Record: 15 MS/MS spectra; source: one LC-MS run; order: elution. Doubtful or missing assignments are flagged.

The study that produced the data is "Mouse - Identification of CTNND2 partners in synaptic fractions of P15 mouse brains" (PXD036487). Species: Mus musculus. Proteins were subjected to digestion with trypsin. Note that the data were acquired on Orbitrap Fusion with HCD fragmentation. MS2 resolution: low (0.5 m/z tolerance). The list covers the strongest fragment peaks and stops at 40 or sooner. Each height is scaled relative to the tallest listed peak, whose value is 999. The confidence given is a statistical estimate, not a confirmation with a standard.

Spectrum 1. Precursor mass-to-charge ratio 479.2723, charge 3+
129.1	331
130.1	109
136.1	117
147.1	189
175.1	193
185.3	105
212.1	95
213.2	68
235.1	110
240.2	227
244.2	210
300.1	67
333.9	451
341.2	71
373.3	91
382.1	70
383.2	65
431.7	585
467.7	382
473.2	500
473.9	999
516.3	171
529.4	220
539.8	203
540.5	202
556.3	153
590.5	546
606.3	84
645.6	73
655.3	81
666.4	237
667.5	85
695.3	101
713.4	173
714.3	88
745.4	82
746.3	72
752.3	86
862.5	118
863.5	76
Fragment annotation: 175.1 (y1 +R), 529.4 (y4 +ILK), 666.4 (y5 +H), 333.9 (y5^2+), 862.5 (y7 +PV), 431.7 (y7^2+), 539.8 (y9^2+ +SE), 590.5 (y10^2+ +T), 129.1 (b2^2+ +QQ), 645.6 (y11-H2O^2+), 240.2 (b2-NH3), 341.2 (b3-NH3), 556.3 (b5-H2O), 752.3 (b7-H2O), 473.2 (p-H2O^3+), 667.5 (y5 isotope), 863.5 (y7 isotope)
Proposed sequence: QQTSEPVHILKR
Posterior probability: 0.99
Alternatives: n/a
Theoretical neutral mass: 1434.7943 Da | Matched intensity: 53% | Protein match: E3 ubiquitin-protein ligase MYCBP2 (Mycbp2, Q7TPH6) | Location: 1398-1409

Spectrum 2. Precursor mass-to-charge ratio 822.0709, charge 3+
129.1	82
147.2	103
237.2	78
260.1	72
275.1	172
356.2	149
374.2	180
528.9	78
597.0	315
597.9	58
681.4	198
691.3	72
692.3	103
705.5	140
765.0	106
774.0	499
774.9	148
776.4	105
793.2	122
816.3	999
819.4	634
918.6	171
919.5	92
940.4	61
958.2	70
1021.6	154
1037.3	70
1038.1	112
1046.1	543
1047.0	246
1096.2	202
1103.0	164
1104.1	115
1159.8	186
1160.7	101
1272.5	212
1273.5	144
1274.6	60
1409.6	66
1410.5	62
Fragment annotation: 147.2 (y1 +K), 260.1 (y2 +L), 819.4 (y7), 918.6 (y8 +V), 597.0 (y10^2+ +HH), 692.3 (y19^3+), 793.2 (y22^3+ +SSE), 1272.5 (b13), 1409.6 (b14 +H), 705.5 (b14^2+), 774.0 (b15^2+ +H), 1021.6 (b20^2+), 681.4 (b20^3+), 1103.0 (b21^2+ +Y), 1159.8 (b22^2+ +L), 129.1 (y1-H2O), 765.0 (b15-H2O^2+), 816.3 (p-H2O^3+), 919.5 (y8 isotope), 1273.5 (b13 isotope), 1410.5 (b14 isotope)
Proposed sequence: SSSEPSRVGVNGDHHVPGNQYLK
Posterior probability: 0.90
Alternatives: n/a
Theoretical neutral mass: 2463.1891 Da | Matched intensity: 64% | Protein match: Phospholipid phosphatase-related protein type 4 (Plppr4, Q7TME0) | Location: 483-505

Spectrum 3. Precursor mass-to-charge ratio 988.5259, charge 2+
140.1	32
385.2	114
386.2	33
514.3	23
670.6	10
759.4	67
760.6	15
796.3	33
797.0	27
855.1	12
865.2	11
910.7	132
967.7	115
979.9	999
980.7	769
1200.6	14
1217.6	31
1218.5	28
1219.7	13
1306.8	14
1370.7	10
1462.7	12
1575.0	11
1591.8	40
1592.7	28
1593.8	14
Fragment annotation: 759.4 (y6), 1591.8 (y13), 796.3 (y13^2+), 910.7 (y15^2+ +LD), 385.2 (b3 +RLD), 514.3 (b4 +E), 1217.6 (b10), 1200.6 (b10-NH3), 979.9 (p-H2O^2+), 386.2 (b3 isotope), 760.6 (y6 isotope), 1218.5 (b10 isotope), 1592.7 (y13 isotope)
Proposed sequence: RLDERPIHAEPQYPVR
Posterior probability: 0.90
Alternatives: n/a
Theoretical neutral mass: 1975.0388 Da | Matched intensity: 60% | Protein match: Cadherin-2 (Cdh2, P15116) | Location: 808-823

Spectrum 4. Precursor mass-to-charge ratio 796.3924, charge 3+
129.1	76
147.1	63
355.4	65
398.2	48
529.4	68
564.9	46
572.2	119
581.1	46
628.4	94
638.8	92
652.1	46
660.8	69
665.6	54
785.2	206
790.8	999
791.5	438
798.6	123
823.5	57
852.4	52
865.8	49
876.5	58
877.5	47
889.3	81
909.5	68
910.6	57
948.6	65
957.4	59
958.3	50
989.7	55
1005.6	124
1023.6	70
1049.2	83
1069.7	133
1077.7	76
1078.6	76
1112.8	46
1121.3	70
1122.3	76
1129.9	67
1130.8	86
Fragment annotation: 147.1 (y1 +K), 572.2 (b9^2+), 628.4 (b10^2+ +L), 948.6 (b17^2+), 1005.6 (b18^2+ +N), 1049.2 (b19^2+ +S), 1121.3 (b21^2+ +GS), 129.1 (y1-H2O)
Proposed sequence: YAMRDLVHRLPGGNNSNNSGSK
Posterior probability: 0.90
Alternatives: n/a
Theoretical neutral mass: 2386.1560 Da | Matched intensity: 16% | Protein match: Catenin delta-2 (Ctnnd2, O35927) | Location: 954-975

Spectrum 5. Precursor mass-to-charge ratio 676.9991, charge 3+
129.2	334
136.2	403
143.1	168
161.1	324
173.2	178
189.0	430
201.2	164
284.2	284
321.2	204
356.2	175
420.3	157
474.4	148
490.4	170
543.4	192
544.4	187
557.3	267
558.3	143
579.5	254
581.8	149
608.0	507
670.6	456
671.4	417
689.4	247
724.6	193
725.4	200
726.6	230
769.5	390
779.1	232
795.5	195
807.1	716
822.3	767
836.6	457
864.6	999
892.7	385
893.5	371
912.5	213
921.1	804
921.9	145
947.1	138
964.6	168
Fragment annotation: 321.2 (y3 +SSK), 420.3 (y4 +V), 557.3 (y5 +H), 670.6 (y6 +L), 769.5 (y7 +V), 490.4 (y13^3+), 807.1 (y15^2+ +GS), 864.6 (y16^2+ +D), 921.1 (y17^2+ +L), 964.6 (y18^2+ +S), 189.0 (b2 +TS), 474.4 (b5 +LDG), 689.4 (b7 +SQ), 129.2 (y1-H2O), 284.2 (b3-H2O), 543.4 (b6-H2O), 161.1 (a2)
Proposed sequence: TSLDGSQNQDDVVLHVSSK
Posterior probability: 0.99
Alternatives: n/a
Theoretical neutral mass: 2027.9760 Da | Matched intensity: 50% | Protein match: Neuron navigator 3 (Nav3, Q80TN7) | Location: 1115-1133

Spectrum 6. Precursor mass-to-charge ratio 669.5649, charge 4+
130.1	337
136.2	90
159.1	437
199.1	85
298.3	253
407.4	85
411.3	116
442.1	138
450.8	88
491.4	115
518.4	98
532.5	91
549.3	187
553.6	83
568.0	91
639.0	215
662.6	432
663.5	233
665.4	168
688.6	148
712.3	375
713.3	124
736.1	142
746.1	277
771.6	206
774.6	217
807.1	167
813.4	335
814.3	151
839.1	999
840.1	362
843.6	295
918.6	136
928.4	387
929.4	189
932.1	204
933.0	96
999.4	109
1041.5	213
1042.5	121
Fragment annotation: 774.6 (y7), 918.6 (y9 +GS), 932.1 (y21^2+), 712.3 (b7), 813.4 (b8 +T), 407.4 (b8^2+), 130.1 (y1-NH3), 298.3 (b3-H2O), 665.4 (p-H2O^4+), 713.3 (b7 isotope), 814.3 (b8 isotope)
Proposed sequence: EVSPDPSTTGAASPASSSAGGSVARGEDK
Posterior probability: 0.60
Alternatives: other [0.40]

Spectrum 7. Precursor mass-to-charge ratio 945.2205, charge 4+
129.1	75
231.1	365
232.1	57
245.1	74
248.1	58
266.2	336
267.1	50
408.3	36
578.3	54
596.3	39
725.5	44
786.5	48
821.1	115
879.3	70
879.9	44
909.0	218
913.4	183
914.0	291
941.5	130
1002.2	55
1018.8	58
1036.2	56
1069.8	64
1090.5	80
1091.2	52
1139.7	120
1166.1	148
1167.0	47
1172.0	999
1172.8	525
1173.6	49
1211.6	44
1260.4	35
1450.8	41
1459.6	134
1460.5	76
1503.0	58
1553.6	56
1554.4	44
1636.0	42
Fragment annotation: 578.3 (y6), 786.5 (y8 +HA), 1260.4 (y12), 821.1 (y16^2+), 1018.8 (y20^2+), 1459.6 (y28^2+), 1503.0 (y29^2+ +S), 1002.2 (y29^3+), 1553.6 (y30^2+ +T), 1036.2 (y30^3+), 1090.5 (y31^3+ +Y), 1172.0 (y33^3+ +PF), 266.2 (b2 +KH), 1069.8 (b19^2+), 129.1 (y1-H2O), 245.1 (y2-NH3), 248.1 (b2-H2O), 941.5 (b8-NH3)
Proposed sequence: KHPFYTSPALFMANHGQPIPGLISYSHHATGSADK
Posterior probability: 0.90
Alternatives: n/a
Theoretical neutral mass: 3776.8522 Da | Matched intensity: 49% | Protein match: Gephyrin (Gphn, A0JNY3) | Location: 244-278

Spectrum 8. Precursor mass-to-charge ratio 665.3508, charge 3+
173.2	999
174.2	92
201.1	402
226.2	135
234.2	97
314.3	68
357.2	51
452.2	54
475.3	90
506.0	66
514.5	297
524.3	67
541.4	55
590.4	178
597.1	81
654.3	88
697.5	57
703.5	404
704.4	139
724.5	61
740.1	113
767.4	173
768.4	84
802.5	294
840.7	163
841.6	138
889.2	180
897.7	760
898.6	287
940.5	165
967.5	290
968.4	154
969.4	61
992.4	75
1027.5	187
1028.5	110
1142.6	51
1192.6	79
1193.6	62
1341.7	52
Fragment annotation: 234.2 (y2 +SK), 475.3 (y4 +QL), 590.4 (y5 +D), 703.5 (y6 +L), 802.5 (y7 +V), 1027.5 (y9 +PQ), 514.5 (y9^2+), 1142.6 (y10 +D), 1341.7 (y12 +AQ), 740.1 (y13^2+ +H), 840.7 (y15^2+ +AM), 897.7 (y16^2+ +L), 201.1 (b2 +SI), 314.3 (b3 +L), 724.5 (b7), 967.5 (b9 +QD), 1192.6 (b11 +PQ), 597.1 (b11^2+), 173.2 (a2), 357.2 (a4), 704.4 (y6 isotope), 968.4 (b9 isotope), 1028.5 (y9 isotope), 1193.6 (b11 isotope)
Proposed sequence: SILAMHAQDPQVLDQLSK
Posterior probability: 0.99
Alternatives: n/a
Theoretical neutral mass: 1993.0303 Da | Matched intensity: 74% | Protein match: LIM domain-binding protein 2 (Ldb2, O55203) | Location: 172-189

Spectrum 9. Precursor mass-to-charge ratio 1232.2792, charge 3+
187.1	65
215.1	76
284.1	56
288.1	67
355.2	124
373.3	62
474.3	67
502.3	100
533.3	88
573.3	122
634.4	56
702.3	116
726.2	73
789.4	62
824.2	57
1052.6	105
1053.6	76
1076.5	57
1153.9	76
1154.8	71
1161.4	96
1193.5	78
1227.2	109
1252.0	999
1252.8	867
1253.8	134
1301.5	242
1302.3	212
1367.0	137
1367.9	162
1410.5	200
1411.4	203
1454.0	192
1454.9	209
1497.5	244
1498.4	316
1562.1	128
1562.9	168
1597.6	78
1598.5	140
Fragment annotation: 533.3 (y5), 634.4 (y6 +T), 726.2 (y14^2+), 824.2 (y16^2+ +PV), 1052.6 (y20^2+), 1153.9 (y22^2+ +TT), 1252.0 (y24^2+ +PV), 1301.5 (y25^2+ +V), 1367.0 (y26^2+ +M), 1410.5 (y27^2+ +S), 1454.0 (y28^2+ +S), 1497.5 (y29^2+ +S), 1562.1 (y30^2+ +E), 1597.6 (y31^2+ +A), 215.1 (b2 +DV), 373.3 (b4 +SA), 502.3 (b5 +E), 573.3 (b6 +A), 702.3 (b7 +E), 789.4 (b8 +S), 1193.5 (b12), 284.1 (b3-H2O), 355.2 (b4-H2O), 1076.5 (b11-H2O), 187.1 (a2), 474.3 (a5)
Proposed sequence: DVSAEAESSSMVPVTTEEAKPVPMPAHIAVTPSTTK
Posterior probability: 0.90
Alternatives: n/a
Theoretical neutral mass: 3693.8117 Da | Matched intensity: 56% | Protein match: Rap guanine nucleotide exchange factor 2 (Rapgef2, Q8CHG7) | Location: 1350-1385

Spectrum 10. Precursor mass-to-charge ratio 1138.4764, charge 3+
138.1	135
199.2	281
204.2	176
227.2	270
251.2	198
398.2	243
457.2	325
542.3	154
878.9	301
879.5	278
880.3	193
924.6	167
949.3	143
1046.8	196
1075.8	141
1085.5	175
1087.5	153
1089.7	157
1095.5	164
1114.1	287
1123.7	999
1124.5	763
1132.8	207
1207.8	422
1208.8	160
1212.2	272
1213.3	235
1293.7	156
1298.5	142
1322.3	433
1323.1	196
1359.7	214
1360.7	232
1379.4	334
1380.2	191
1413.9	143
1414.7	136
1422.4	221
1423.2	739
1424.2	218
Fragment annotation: 924.6 (y17^2+), 1046.8 (y19^2+ +ED), 1212.2 (y22^2+ +DDT), 1293.7 (y23^2+ +Y), 1322.3 (y24^2+ +G), 1379.4 (y25^2+ +N), 1422.4 (y26^2+ +S), 227.2 (b2 +LL), 457.2 (b4 +DD), 199.2 (a2), 542.3 (a5)
Proposed sequence: LLDDISNGYDDTEDGGHTLGDCSYSYETTEK
Posterior probability: 0.90
Alternatives: n/a
Theoretical neutral mass: 3412.4049 Da | Matched intensity: 27% | Protein match: Microtubule-associated protein 1B (Map1b, P14873) | Location: 1979-2009

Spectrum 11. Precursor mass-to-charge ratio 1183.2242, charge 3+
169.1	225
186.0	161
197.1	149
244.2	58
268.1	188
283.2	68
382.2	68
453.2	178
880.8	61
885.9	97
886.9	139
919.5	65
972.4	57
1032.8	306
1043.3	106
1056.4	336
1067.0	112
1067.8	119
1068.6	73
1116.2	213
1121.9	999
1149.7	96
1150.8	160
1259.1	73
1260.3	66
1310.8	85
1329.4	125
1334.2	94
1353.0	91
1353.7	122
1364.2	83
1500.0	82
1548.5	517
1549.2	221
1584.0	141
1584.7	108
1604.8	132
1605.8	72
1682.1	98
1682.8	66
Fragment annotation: 244.2 (y2 +PK), 919.5 (y8), 1310.8 (y22^2+), 1500.0 (y25^2+ +YNT), 1548.5 (y26^2+ +P), 1032.8 (y26^3+), 1584.0 (y27^2+ +A), 1056.4 (y27^3+), 1682.1 (y29^2+ +PV), 1121.9 (y29^3+), 186.0 (b2 +GQ), 283.2 (b3 +P), 382.2 (b4 +V), 453.2 (b5 +A), 169.1 (b2-NH3), 880.8 (b16-H2O^2+)
Proposed sequence: GQPVAPYNTTQFLMDDHDQEEPDLKTGLYPK
Posterior probability: 0.90
Alternatives: n/a
Theoretical neutral mass: 3546.6613 Da | Matched intensity: 56% | Protein match: Protein HEXIM1 (Hexim1, Q8R409) | Location: 194-224

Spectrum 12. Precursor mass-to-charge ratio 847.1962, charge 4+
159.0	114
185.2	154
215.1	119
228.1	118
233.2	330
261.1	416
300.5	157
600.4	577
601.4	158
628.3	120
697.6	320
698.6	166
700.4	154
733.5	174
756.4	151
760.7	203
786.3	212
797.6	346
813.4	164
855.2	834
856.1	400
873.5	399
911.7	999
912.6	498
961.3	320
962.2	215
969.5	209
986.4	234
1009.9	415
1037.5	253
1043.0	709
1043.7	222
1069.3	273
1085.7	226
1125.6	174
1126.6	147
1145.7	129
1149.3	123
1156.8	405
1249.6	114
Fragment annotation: 628.3 (y5), 756.4 (y6 +K), 697.6 (y12^2+), 797.6 (y14^2+ +SL), 855.2 (y15^2+ +D), 911.7 (y16^2+ +L), 961.3 (y17^2+ +V), 1069.3 (y19^2+ +SE), 1009.9 (y28^3+), 1043.0 (y29^3+ +V), 261.1 (b2 +FL), 1249.6 (b12), 873.5 (b8-NH3), 986.4 (b9-H2O), 233.2 (a2), 733.5 (b14^2+ or a7)
Proposed sequence: FLVSVSKENSSASEVLDSLSQSVHVKPENLR
Posterior probability: 0.90
Alternatives: n/a
Theoretical neutral mass: 3384.7525 Da | Matched intensity: 54% | Protein match: Ubiquitin carboxyl-terminal hydrolase 19 (Usp19, Q3UJD6) | Location: 741-771

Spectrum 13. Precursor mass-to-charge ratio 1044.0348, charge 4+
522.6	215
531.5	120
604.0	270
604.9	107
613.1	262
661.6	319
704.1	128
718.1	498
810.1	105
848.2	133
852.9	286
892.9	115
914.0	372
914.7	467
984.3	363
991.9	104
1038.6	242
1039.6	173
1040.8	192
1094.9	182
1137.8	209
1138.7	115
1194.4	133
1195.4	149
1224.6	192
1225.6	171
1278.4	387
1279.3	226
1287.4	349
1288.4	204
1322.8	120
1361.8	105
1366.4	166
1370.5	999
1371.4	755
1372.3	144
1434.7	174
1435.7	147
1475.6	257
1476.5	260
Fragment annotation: 1137.8 (y21^2+), 1194.4 (y22^2+ +L), 1278.4 (y24^2+ +PA), 1370.5 (y26^2+ +PS), 914.0 (y26^3+), 1475.6 (y28^2+ +PL), 984.3 (y28^3+), 1038.6 (y29^3+ +Y), 531.5 (b9^2+), 1224.6 (b10 +Y), 613.1 (b10^2+), 661.6 (b11^2+ +P), 1434.7 (b12 +L), 718.1 (b12^2+), 810.1 (b14^2+ +PS), 1287.4 (b35^3+), 852.9 (y24^3+ or y16^2+), 1225.6 (b10 isotope), 1435.7 (b12 isotope)
Proposed sequence: WRPHSPNVSYPLPSPALSPTERLPFSLEENGGTPFAPK
Posterior probability: 0.60
Alternatives: other [0.40]

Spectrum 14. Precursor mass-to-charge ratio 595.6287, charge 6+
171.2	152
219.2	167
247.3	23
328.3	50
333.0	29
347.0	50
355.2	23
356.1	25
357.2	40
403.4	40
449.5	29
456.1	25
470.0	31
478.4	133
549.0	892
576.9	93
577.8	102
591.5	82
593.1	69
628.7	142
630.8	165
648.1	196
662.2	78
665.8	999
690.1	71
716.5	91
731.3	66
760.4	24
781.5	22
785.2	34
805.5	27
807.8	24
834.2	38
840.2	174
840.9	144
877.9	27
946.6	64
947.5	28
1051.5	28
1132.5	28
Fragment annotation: 591.5 (y10^2+), 648.1 (y11^2+ +L), 840.2 (y21^3+), 877.9 (y22^3+ +L), 470.0 (b8^2+), 1051.5 (b9 +L), 690.1 (b12^2+ +PDD), 577.8 (b15-H2O^3+), 219.2 (a2), 716.5 (y12^2+ or y6)
Proposed sequence: DMGEHRVILPDDVRDFIEHLDRPPGSSYFR
Posterior probability: 0.90
Alternatives: n/a
Theoretical neutral mass: 3567.7317 Da | Matched intensity: 21% | Protein match: Rab-like protein 6 (Rabl6, Q5U3K5) | Location: 179-208

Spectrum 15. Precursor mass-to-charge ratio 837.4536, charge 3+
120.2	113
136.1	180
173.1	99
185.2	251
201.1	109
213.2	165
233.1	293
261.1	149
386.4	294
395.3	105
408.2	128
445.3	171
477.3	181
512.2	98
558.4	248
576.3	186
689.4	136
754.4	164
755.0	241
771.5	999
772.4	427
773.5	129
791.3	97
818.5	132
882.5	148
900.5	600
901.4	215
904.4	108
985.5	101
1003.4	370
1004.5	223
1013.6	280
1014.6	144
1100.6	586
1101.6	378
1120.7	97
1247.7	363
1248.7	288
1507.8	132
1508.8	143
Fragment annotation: 771.5 (y7), 386.4 (y7^2+), 900.5 (y8 +E), 1013.6 (y9 +I), 1247.7 (y11 +FS), 1507.8 (y13 +PY), 754.4 (y13^2+), 213.2 (b2 +LV), 576.3 (b5 +YSI), 689.4 (b6 +L), 1003.4 (b9 +EGQ), 882.5 (y8-H2O), 445.3 (b4-H2O), 558.4 (b5-H2O), 985.5 (b9-H2O), 185.2 (a2), 818.5 (b7 or y14^2+), 1100.6 (y10 or b10), 120.2 (imm(F)), 136.1 (imm(Y)), 772.4 (y7 isotope), 901.4 (y8 isotope), 1004.5 (b9 isotope), 1014.6 (y9 isotope), 1248.7 (y11 isotope), 1508.8 (y13 isotope)
Proposed sequence: LVYSILEGQPYFSIEPETAIIK
Posterior probability: 0.90
Alternatives: n/a
Theoretical neutral mass: 2509.3356 Da | Matched intensity: 76% | Protein match: Cadherin-8 (Cdh8, P97291) | Location: 205-226